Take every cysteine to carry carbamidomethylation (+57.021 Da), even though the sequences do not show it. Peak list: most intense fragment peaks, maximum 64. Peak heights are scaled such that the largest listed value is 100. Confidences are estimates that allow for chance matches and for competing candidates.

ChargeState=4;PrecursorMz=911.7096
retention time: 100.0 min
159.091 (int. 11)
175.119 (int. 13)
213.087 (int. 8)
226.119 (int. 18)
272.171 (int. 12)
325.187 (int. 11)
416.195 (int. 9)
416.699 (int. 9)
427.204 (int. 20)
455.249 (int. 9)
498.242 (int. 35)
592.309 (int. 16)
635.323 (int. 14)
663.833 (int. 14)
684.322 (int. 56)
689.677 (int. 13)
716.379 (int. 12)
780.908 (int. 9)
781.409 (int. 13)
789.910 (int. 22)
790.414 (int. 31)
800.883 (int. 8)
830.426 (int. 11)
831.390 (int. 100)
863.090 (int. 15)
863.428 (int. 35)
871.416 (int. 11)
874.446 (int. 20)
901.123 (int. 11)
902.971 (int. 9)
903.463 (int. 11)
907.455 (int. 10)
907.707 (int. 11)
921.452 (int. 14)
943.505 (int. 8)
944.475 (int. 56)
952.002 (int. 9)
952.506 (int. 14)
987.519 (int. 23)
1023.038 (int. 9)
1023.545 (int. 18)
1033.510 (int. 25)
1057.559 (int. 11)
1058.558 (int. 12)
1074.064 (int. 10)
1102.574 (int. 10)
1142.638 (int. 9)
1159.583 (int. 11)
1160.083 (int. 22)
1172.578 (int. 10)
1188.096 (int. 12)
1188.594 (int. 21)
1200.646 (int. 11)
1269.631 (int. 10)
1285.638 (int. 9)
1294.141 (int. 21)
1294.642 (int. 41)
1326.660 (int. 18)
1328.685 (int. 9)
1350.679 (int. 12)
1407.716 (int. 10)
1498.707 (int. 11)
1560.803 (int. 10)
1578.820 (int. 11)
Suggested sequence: [Delta:H(2)C(2)]-VTVEHPDKLEEKFPQVAATGDGPDIIFWAHDR (favoured)
Ions assigned:
159.091 (int. 11) immonium W
175.119 (int. 13) y1
213.087 (int. 8) internal PD
226.119 (int. 18) internal PQ
272.171 (int. 12) unassigned
325.187 (int. 11) internal PQV
416.195 (int. 9) y6++
416.699 (int. 9) unassigned
427.204 (int. 20) y3
455.249 (int. 9) b4
498.242 (int. 35) y4
592.309 (int. 16) b5
635.323 (int. 14) y10++
663.833 (int. 14) y11++
684.322 (int. 56) y5
689.677 (int. 13) unassigned
716.379 (int. 12) b12++
780.908 (int. 9) b13-H2O++
781.409 (int. 13) b13-H2O++ M+1
789.910 (int. 22) b13++
790.414 (int. 31) b13++ M+1
800.883 (int. 8) unassigned
830.426 (int. 11) unassigned
831.390 (int. 100) y6
863.090 (int. 15) b24+++
863.428 (int. 35) b24+++ M+1
871.416 (int. 11) y16++
874.446 (int. 20) unassigned
901.123 (int. 11) unassigned
902.971 (int. 9) unassigned
903.463 (int. 11) unassigned
907.455 (int. 10) parent-NH3++++
907.707 (int. 11) parent-NH3++++ M+1
921.452 (int. 14) unassigned
943.505 (int. 8) unassigned
944.475 (int. 56) y7
952.002 (int. 9) b16++
952.506 (int. 14) b16++ M+1
987.519 (int. 23) b17++
1023.038 (int. 9) b18++
1023.545 (int. 18) b18++ M+1
1033.510 (int. 25) y19++
1057.559 (int. 11) y8
1058.558 (int. 12) y8 M+1
1074.064 (int. 10) unassigned
1102.574 (int. 10) unassigned
1142.638 (int. 9) unassigned
1159.583 (int. 11) b21++
1160.083 (int. 22) b21++ M+1
1172.578 (int. 10) y9
1188.096 (int. 12) b22++
1188.594 (int. 21) b22++ M+1
1200.646 (int. 11) unassigned
1269.631 (int. 10) y10
1285.638 (int. 9) b11-H2O
1294.141 (int. 21) b24++
1294.642 (int. 41) b24++ M+1
1326.660 (int. 18) y11
1328.685 (int. 9) unassigned
1350.679 (int. 12) b25++
1407.716 (int. 10) unassigned
1498.707 (int. 11) y13
1560.803 (int. 10) b13-H2O
1578.820 (int. 11) b13

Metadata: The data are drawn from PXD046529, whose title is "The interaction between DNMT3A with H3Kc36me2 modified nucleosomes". Sampled organism(s): Homo sapiens. Sample details: material: recombinant DNMT3A1 (1-427) in complex with H3Kc36me2 nucleosomes; treatment: EDC/sulfo-NHS cross-linking; extract: gel bands above DNMT3A1 1-427, tryptic digest. Protein digestion was performed with trypsin. Acquisition was done on Orbitrap Fusion Lumos.